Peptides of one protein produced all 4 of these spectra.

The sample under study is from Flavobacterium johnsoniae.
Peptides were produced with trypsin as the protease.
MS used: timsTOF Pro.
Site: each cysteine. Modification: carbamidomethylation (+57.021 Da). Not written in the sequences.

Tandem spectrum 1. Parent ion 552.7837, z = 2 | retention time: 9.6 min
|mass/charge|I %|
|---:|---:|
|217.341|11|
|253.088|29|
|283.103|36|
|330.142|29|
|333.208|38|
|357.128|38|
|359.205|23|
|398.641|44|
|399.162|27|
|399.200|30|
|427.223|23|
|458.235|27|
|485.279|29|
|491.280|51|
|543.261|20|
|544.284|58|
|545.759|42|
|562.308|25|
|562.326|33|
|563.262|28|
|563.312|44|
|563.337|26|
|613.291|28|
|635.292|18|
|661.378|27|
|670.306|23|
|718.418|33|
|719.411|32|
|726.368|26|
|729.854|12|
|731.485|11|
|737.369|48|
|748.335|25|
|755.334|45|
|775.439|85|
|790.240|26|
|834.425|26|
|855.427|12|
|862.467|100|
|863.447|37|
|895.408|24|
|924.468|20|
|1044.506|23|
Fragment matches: 330.14 -> b_4, 333.21 -> y_3, 491.28 -> y_5, 543.26 -> b_7, 562.33 -> y_6, 661.38 -> y_7, 718.42 -> y_8, 755.33 -> b_10-NH3, 775.44 -> y_9, 862.47 -> y_10
Proposed peptide: AGNSGGVATGVSK
P(correct): 99%

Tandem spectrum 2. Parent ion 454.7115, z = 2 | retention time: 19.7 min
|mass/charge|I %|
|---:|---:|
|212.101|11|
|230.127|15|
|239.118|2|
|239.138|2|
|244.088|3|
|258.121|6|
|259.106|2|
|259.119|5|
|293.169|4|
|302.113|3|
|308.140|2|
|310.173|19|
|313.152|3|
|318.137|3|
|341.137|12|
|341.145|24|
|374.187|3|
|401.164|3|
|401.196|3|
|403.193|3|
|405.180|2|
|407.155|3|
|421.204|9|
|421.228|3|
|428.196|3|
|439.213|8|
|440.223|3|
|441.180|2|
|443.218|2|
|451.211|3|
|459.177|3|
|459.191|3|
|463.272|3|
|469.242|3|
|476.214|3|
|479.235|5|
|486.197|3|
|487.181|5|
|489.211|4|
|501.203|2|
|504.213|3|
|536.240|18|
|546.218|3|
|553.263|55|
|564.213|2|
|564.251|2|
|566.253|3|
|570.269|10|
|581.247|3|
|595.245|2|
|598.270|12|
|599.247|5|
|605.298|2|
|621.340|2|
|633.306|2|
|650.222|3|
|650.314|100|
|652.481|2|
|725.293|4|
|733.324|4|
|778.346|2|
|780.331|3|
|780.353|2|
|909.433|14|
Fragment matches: 212.10 -> int. PN, 259.11 -> b_2, 310.17 -> y_2, 341.15 -> int. PNE, 407.16 -> int. NEY, 421.20 -> y_3-H2O, 439.21 -> y_3, 536.24 -> y_4-NH3, 553.26 -> y_4, 581.25 -> b_5-H2O, 599.25 -> b_5, 650.31 -> y_5, 780.35 -> y_6-NH3
Proposed peptide: [-17.0265]-QFPNEYK
P(correct): 95%

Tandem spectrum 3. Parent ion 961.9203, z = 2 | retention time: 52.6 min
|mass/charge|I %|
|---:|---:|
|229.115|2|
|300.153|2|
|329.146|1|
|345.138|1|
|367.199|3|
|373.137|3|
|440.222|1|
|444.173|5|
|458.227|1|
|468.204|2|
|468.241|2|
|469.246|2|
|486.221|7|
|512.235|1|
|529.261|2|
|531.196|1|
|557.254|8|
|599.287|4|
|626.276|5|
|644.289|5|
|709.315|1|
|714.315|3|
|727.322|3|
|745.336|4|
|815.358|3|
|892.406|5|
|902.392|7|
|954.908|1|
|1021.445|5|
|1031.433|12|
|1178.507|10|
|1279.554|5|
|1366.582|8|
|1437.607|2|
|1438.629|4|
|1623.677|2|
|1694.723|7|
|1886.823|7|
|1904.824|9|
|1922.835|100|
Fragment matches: 229.12 -> b_2, 300.15 -> b_3, 329.15 -> int. AGEA, 345.14 -> int. GEAS, 367.20 -> y_3, 373.14 -> int. DAGE, 458.23 -> a_5, 468.20 -> b_5-H2O, 468.24 -> y_4, 486.22 -> b_5, 529.26 -> a_6, 557.25 -> b_6, 599.29 -> y_5, 626.28 -> b_7-H2O, 644.29 -> b_7, 714.32 -> y_6, 727.32 -> b_8-H2O, 745.34 -> b_8, 815.36 -> y_7, 892.41 -> b_9, 902.39 -> y_8, 1021.45 -> b_10, 1031.43 -> y_9, 1178.51 -> y_10, 1279.55 -> y_11, 1366.58 -> y_12, 1437.61 -> y_13, 1623.68 -> y_15, 1694.72 -> y_16, 1922.84 -> p
Proposed peptide: IDAGEASTFESTDMTGYK
P(correct): 99%

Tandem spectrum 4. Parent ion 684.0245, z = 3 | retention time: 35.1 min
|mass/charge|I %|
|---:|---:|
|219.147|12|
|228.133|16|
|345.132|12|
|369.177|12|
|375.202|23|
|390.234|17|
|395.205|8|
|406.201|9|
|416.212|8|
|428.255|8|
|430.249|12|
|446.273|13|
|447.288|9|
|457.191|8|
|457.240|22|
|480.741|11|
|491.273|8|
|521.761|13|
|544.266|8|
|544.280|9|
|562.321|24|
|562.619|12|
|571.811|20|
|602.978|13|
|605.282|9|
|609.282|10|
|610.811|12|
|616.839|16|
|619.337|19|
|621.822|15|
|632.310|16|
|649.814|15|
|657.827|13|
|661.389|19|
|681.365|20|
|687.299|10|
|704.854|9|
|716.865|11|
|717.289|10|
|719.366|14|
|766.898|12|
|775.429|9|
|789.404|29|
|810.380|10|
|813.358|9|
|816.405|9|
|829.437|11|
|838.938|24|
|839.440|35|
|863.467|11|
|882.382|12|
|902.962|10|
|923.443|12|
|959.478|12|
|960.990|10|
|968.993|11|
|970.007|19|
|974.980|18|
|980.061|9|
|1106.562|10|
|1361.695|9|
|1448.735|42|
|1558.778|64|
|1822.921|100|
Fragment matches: 228.13 -> b_2, 375.20 -> b_3, 390.23 -> y_4, 416.21 -> int. SEKA, 457.24 -> b_4-NH3, 491.27 -> y_5, 544.27 -> y_13-NH3²⁺, 562.32 -> y_6, 616.84 -> y_14²⁺, 657.83 -> b_13-H2O²⁺, 661.39 -> y_7, 681.37 -> y_15²⁺, 775.43 -> y_9, 829.44 -> y_18-H2O²⁺, 902.96 -> y_19-H2O²⁺, 959.48 -> y_11-NH3, 968.99 -> y_20²⁺, 1361.70 -> y_15, 1448.74 -> y_16, 1558.78 -> y_17-H2O, 1822.92 -> y_19
Proposed peptide: INFVQSEKAGNSGGVATGVSK
P(correct): 99%

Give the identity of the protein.
Susd and RagB outer membrane lipoprotein (SAMN05444388_10227, A0A1M5IBB6).

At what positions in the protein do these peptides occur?
IDAGEASTFESTDMTGYK (194-211), QFPNEYK (310-316), INFVQSEKAGNSGGVATGVSK (486-506), AGNSGGVATGVSK (494-506).

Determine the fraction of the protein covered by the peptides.
9% coverage, from 46 of 526 residues.